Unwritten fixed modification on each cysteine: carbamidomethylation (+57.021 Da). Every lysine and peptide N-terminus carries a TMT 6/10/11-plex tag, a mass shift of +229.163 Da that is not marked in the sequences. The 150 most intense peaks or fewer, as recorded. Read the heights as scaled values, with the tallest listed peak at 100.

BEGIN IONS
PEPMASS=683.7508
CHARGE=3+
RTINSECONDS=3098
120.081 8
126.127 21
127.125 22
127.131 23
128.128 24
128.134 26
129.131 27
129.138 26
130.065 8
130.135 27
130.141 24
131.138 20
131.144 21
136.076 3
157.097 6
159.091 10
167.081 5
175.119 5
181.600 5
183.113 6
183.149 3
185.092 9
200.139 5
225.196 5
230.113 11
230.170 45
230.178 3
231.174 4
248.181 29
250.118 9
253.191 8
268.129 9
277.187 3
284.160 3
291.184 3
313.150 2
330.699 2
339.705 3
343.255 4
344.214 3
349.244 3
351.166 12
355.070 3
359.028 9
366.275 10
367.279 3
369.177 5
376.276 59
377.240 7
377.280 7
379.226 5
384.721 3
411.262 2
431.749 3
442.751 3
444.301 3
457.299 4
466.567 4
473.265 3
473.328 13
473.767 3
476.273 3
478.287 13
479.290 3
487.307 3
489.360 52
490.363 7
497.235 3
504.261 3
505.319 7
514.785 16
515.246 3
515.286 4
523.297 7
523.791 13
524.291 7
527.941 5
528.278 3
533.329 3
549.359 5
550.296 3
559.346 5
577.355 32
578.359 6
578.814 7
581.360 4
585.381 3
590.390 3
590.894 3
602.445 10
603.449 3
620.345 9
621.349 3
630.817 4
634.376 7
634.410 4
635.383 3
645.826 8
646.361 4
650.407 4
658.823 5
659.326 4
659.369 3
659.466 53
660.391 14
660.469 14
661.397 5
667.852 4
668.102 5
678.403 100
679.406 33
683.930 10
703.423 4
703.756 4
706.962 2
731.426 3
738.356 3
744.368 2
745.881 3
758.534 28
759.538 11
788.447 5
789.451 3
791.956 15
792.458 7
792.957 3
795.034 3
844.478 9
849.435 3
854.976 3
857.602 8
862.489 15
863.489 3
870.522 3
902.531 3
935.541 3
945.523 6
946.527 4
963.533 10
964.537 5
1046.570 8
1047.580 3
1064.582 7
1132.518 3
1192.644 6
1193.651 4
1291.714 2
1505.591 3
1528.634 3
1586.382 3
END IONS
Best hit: FTVTPSTTQVVGILK
Est. probability: 0.99
Not ruled out: n/a
Precursor error: +0.9 ppm
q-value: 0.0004
Organism: Rattus norvegicus
Neutral mass: 2048.231 Da
Order taken from the database: P5-S6
Assignments: immonium F = 120.081; tag reporter = 126.127; tag reporter = 127.125; tag reporter = 127.131; tag reporter = 128.128; tag reporter = 128.134; tag reporter = 129.131; tag reporter = 129.138; tag reporter = 130.135; tag reporter = 130.141; tag reporter = 131.138; tag reporter = 131.144; internal-VG = 157.097; internal-PS-H2O = 167.081; internal-PS = 185.092; internal-TQ = 230.113; intact tag = 230.170; intact tag isotope = 231.174; a1 = 349.244; y1 = 376.276; b1 = 377.240; y1 isotope = 377.280; b2 = 478.287; b2 isotope = 479.290; y2 = 489.360; y2 isotope = 490.363; internal-PSTTQ = 515.246; a3 = 549.359; b3-H2O = 559.346; b3 = 577.355; b3 isotope = 578.359; y9-H2O++ = 585.381; y3 = 602.445; y3 isotope = 603.449; a4 = 650.407; y4 = 659.466; b4-H2O = 660.391; y4 isotope = 660.469; b4-H2O isotope = 661.397; b4 = 678.403; b4 isotope = 679.406; y5 = 758.534; y5 isotope = 759.538; b6-H2O = 844.478; y6 = 857.602; b6 = 862.489; b6 isotope = 863.489; a7 = 935.541; b7-H2O = 945.523; b7-H2O isotope = 946.527; b7 = 963.533; b7 isotope = 964.537; b8-H2O = 1046.570; b8-H2O isotope = 1047.580; b8 = 1064.582; b9 = 1192.644; b9 isotope = 1193.651; b10 = 1291.714

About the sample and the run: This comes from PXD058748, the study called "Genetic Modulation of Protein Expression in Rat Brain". The sample material stems from Rattus norvegicus. Sample details: material: whole brain. The digest was prepared with trypsin. Instrument = Orbitrap Fusion; fragmentation = HCD.